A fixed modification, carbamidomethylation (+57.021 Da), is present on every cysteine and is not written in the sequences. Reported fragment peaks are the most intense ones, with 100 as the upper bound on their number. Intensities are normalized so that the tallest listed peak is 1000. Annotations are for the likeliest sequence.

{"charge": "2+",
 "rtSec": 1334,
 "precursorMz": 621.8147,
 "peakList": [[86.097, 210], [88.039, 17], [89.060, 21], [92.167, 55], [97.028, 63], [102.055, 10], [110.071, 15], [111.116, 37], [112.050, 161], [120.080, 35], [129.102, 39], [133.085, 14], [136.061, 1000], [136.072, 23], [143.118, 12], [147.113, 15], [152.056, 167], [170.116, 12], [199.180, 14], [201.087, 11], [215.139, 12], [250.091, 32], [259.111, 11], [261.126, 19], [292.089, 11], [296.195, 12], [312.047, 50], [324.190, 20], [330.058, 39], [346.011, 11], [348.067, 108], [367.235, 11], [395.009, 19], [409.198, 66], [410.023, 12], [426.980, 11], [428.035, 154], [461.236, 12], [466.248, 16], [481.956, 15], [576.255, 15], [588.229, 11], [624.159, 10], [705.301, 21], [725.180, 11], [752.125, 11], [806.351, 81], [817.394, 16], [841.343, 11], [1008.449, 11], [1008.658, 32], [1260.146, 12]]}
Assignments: 86.10 (L/I immonium); 806.35 (y7); 129.10 (y1-H2O); 705.30 (y6); 324.19 (b3); 88.04 (D immonium); 576.26 (y5); 147.11 (y1); 296.20 (a3); 461.24 (y4); 102.06 (E immonium)
Possible sequences:
* (-17.03)-QVILTEDGQEK [very likely, 90%]
Modifications: cyclisation to pyroglutamate on the N-terminus
Error: +0.7 ppm
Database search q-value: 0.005
Protein match: Protein translocase subunit SecA (secA, B8H392)
Species: Caulobacter vibrioides
Stretches of unproven order: Q1-I3, G8-E10

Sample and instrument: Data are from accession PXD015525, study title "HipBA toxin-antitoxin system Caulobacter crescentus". The sample was sourced from Caulobacter vibrioides NA1000. Experimental condition: strain: NA1000; material: cells; genotype: wild type; time: exponential phase; medium: PYE; extract: SCX fraction, IMAC phosphopeptide enrichment. For digestion, trypsin was used. Measured on Q Exactive (HCD).